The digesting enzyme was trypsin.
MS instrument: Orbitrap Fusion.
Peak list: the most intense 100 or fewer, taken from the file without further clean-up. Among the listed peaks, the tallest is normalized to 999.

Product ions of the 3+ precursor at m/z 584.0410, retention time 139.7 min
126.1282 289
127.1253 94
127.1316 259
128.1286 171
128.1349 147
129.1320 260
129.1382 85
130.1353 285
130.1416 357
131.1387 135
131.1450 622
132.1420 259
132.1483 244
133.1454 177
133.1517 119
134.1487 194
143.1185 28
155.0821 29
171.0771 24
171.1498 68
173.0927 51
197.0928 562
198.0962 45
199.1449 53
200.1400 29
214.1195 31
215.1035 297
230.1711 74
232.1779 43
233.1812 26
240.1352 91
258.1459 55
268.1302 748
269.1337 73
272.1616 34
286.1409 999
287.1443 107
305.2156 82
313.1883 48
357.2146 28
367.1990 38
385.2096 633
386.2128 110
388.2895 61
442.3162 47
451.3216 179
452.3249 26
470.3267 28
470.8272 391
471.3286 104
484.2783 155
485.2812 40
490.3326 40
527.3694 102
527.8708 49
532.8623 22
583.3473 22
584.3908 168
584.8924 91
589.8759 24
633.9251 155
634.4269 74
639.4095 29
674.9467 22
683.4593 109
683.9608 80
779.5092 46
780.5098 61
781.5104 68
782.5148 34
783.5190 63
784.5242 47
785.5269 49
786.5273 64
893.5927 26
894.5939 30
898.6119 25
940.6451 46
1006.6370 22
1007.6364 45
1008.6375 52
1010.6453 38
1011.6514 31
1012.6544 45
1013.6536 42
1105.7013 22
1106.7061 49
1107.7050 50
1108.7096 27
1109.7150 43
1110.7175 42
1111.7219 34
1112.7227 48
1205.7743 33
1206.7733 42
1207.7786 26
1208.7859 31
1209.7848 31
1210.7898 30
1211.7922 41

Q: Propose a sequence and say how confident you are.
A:
  [+42.0106]-ATAVVVNIGK[+304.2071]K[+304.2071] [99%]

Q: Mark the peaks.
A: y(1) at 451.3216; y(2)++ at 442.3162; y(3) at 940.6451; y(3)++ at 470.8272; y(4)++ at 527.3694; y(6)++ at 633.9251; y(7)++ at 683.4593; b(2) at 215.1035; b(3) at 286.1409; b(4) at 385.2096; b(5) at 484.2783; y(7)-NH3++ at 674.9467; b(2)-H2O at 197.0928; b(3)-H2O at 268.1302; b(4)-H2O at 367.1990; a(3) at 258.1459; a(4) at 357.2146; internal-TA-H2O at 155.0821; internal-VV-CO at 171.1498; internal-TA at 173.0927; internal-VV at 199.1449; internal-VN at 214.1195; internal-TAV at 272.1616; internal-VVN at 313.1883; internal-GK[+304.2071] at 490.3326; whole tag at 305.2156; tag reporter at 126.1282; tag reporter at 127.1253; tag reporter at 127.1316; tag reporter at 128.1286; tag reporter at 128.1349; tag reporter at 129.1320; tag reporter at 129.1382; tag reporter at 130.1353; tag reporter at 130.1416; tag reporter at 131.1387; tag reporter at 131.1450; tag reporter at 132.1420; tag reporter at 132.1483; tag reporter at 133.1454; tag reporter at 133.1517; tag reporter at 134.1487; b(2)-H2O M+1 at 198.0962; b(3)-H2O M+1 at 269.1337; b(3) M+1 at 287.1443; b(4) M+1 at 386.2128; y(1) M+1 at 452.3249; y(3)++ M+1 at 471.3286; b(5) M+1 at 485.2812; y(4)++ M+1 at 527.8708; y(6)++ M+1 at 634.4269; y(7)++ M+1 at 683.9608

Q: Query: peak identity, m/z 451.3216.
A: The peak at m/z 451.3216 is y(1): the last residue (K), charge 1+.

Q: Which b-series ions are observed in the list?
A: b2, b3, b4 and b5.

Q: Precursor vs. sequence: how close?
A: Using the theoretical m/z of 584.0409, one obtains an error of +0.1 ppm.

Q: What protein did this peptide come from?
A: Bifunctional phosphoribosylaminoimidazole carboxylase/phosphoribosylaminoimidazole succinocarboxamide synthetase (Paics, Q9DCL9), residues 2 to 12.